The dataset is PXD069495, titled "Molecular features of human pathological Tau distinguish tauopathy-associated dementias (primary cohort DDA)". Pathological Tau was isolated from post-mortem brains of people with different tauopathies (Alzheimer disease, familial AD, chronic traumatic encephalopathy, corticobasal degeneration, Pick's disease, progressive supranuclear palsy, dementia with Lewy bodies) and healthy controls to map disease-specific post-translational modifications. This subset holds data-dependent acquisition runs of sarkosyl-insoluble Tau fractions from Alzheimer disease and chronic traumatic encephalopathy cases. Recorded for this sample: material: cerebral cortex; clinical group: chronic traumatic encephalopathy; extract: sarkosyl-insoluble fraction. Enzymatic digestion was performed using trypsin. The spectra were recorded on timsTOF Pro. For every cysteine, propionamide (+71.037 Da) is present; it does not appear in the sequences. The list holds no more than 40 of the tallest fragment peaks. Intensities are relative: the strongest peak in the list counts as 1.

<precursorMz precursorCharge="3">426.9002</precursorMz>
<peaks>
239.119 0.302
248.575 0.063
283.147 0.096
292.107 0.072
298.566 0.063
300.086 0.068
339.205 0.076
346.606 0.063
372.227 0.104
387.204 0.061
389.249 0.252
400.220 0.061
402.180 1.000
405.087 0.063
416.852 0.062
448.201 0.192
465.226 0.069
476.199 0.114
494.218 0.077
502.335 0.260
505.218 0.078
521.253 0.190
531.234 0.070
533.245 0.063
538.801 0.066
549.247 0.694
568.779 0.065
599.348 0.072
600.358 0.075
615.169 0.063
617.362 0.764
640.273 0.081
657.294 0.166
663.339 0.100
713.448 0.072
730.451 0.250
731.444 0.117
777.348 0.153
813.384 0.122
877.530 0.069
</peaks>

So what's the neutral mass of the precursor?
1277.679 Da, the result of (m/z minus 1.00728) times 3.

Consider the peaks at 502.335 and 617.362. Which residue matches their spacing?
The spacing of 115.027 matches aspartate (D), whose residue mass is 115.027.

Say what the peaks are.
389.25 [y3], 502.34 [y4], 617.36 [y5], 730.45 [y6], 877.53 [y7], 402.18 [b3], 549.25 [b4], 777.35 [b6], 372.23 [y3-NH3], 599.35 [y5-H2O], 531.23 [b4-H2O], 521.25 [a4], 448.20 [internal HYF]

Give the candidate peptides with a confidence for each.
THYFIDLNKK
Match confidence: 0.99
Other possibilities: none found